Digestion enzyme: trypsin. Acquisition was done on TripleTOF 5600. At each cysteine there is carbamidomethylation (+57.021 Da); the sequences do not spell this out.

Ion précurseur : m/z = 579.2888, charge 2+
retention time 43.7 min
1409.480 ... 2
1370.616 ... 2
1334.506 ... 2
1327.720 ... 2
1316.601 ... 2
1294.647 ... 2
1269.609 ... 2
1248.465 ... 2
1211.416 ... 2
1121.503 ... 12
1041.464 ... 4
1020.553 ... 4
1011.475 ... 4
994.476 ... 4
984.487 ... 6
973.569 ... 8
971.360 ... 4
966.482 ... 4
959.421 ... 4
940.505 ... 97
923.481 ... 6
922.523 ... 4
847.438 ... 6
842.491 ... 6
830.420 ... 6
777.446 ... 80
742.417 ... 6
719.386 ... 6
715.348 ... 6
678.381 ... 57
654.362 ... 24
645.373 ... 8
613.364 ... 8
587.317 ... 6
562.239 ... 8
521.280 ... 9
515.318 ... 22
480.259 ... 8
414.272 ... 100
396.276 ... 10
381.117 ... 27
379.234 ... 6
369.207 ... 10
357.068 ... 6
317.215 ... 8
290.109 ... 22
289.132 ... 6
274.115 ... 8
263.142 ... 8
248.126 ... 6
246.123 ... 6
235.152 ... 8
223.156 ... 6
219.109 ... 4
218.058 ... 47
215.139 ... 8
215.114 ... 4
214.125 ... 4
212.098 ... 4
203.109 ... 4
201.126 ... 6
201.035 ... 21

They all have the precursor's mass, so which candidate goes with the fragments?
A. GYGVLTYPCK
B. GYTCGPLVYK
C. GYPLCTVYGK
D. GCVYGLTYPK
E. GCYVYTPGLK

Choice E, GCYVYTPGLK. b and y ion matches: 1 for A, 1 for B, 1 for C, 4 for D and 9 for E.

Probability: 99%
Assigned peaks:
317.215: y3
414.272: y4
515.318: y5
678.381: y6
777.446: y7
940.505: y8
218.058: b2
381.117: b3
1011.475: b9
923.481: y8-NH3